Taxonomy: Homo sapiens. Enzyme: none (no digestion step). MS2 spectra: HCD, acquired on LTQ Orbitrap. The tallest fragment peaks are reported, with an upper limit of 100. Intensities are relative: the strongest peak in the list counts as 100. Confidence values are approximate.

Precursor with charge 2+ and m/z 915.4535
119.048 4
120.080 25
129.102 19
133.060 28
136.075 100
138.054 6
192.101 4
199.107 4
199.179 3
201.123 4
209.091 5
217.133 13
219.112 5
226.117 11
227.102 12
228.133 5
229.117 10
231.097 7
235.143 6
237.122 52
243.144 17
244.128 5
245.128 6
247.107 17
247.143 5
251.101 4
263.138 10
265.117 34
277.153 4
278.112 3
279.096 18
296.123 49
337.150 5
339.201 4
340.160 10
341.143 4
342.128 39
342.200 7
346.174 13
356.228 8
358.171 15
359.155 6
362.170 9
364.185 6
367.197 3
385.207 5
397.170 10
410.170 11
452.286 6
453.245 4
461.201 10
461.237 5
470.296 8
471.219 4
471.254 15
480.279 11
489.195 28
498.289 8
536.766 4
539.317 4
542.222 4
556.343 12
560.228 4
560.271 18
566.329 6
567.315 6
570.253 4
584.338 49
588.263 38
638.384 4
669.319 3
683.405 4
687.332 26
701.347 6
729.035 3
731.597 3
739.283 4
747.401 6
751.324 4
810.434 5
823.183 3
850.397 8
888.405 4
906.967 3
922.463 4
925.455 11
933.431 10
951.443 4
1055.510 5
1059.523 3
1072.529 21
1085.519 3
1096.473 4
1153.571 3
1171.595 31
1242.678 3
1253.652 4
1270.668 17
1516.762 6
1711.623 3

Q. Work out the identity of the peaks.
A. 133.060 = y1 +N; 296.123 = y2 +Y; 397.170 = y3 +T; 560.228 = y4 +Y; 243.144 = b2 +NK; 358.171 = b3 +D; 471.254 = b4 +L; 584.338 = b5 +L; 810.434 = b7 +PE; 925.455 = b8 +D; 1072.529 = b9 +F; 536.766 = b9^2; 1171.595 = b10 +V; 1270.668 = b11 +V; 278.112 = y2-H2O; 279.096 = y2-NH3; 542.222 = y4-H2O; 888.405 = y7-NH3; 226.117 = b2-NH3; 340.160 = b3-H2O; 341.143 = b3-NH3; 453.245 = b4-H2O; 566.329 = b5-H2O; 567.315 = b5-NH3; 1055.510 = b9-NH3; 1516.762 = b13-H2O; 556.343 = a5; 199.107 = int(PE-CO); 201.123 = int(DL-CO); 209.091 = int(PE-H2O); 227.102 = int(PE); 229.117 = int(DL); 235.143 = int(VY-CO); 237.122 = int(YT-CO); 244.128 = int(KD); 247.107 = int(YT-H2O); 247.143 = int(FV); 263.138 = int(VY); 265.117 = int(YT); 342.128 = int(PED); 342.200 = int(DLL); 346.174 = int(VYT-H2O); 362.170 = int(DFV); 364.185 = int(VYT); 461.237 = int(DFVV); 470.296 = int(KDLL); 489.195 = int(PEDF); 588.263 = int(PEDFV); 687.332 = int(PEDFVV); 120.080 = imm F; 136.075 = imm Y

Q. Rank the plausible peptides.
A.
#1 NKDLLPEDFVVYTYN - 99%

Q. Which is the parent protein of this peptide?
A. Disintegrin and metalloproteinase domain-containing protein 9 (ADAM9, Q13443), residues 84 to 98.

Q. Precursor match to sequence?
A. Referenced to the computed m/z of 915.4514, the error is +2.2 ppm.

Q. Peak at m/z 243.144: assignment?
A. Assignment for m/z 243.144: b2, i.e. the first 2 residues (NK), charge 1+.

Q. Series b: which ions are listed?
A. b2, b3, b4, b5, b7, b8, b9, b10 and b11.